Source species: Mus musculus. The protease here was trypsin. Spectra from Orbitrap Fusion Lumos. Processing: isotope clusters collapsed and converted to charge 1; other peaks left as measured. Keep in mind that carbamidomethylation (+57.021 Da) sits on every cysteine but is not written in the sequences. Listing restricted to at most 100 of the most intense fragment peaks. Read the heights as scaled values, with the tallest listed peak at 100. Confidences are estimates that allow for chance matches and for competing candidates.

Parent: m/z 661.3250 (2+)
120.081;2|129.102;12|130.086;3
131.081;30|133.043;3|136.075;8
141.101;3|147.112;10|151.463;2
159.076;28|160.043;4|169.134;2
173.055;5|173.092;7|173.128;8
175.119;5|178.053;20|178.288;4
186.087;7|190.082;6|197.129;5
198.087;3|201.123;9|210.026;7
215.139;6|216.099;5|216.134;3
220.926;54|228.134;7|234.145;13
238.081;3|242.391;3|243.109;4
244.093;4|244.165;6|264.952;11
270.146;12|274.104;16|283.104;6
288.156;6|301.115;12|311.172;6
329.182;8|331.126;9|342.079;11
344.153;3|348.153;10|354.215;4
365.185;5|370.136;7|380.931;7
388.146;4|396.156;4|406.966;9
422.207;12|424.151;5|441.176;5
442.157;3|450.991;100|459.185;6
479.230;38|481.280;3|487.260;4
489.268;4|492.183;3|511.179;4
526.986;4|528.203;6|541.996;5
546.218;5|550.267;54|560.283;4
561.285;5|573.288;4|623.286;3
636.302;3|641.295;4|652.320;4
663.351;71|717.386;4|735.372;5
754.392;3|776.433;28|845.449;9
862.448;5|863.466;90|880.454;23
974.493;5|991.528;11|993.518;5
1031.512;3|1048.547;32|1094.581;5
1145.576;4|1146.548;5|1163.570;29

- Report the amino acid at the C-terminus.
  Lysine [K].

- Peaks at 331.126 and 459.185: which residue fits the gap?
  A gap of 128.059 fits glutamine (Q), residue mass 128.059.

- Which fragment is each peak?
  147.112 [y1] | 234.145 [y2] | 365.185 [y3] | 422.207 [y4] | 479.230 [y5] | 550.267 [y6] | 663.351 [y7] | 776.433 [y8] | 863.466 [y9] | 991.528 [y10] | 1048.547 [y11] | 1163.570 [y12] | 159.076 [b2] | 274.104 [b3] | 331.126 [b4] | 459.185 [b5] | 546.218 [b6] | 129.102 [y1-H2O] | 130.086 [y1-NH3] | 216.134 [y2-H2O] | 845.449 [y9-H2O] | 974.493 [y10-NH3] | 487.260 [y10-H2O^2+] | 1031.512 [y11-NH3] | 1146.548 [y12-NH3] | 573.288 [y12-H2O^2+] | 441.176 [b5-H2O] | 442.157 [b5-NH3] | 528.203 [b6-H2O] | 641.295 [b7-H2O] | 131.081 [a2] | 652.320 [precursor-H2O^2+] | 173.055 [DG internal] | 173.128 [SI-CO internal] | 186.087 [GQ internal] | 198.087 [QS-H2O internal] | 201.123 [SI internal] | 216.099 [QS internal] | 244.093 [ADG internal] | 301.115 [DGQ internal] | 311.172 [QSI-H2O internal] | 329.182 [QSI internal] | 388.146 [DGQS internal]

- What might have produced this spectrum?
  SADGQSILAGGMSK, 99%

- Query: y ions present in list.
  y1, y2, y3, y4, y5, y6, y7, y8, y9, y10, y11 and y12.

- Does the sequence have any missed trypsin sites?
  Zero missed sites.

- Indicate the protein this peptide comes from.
  Periodic tryptophan protein 2 homolog (Pwp2, Q8BU03), residues 614 to 627.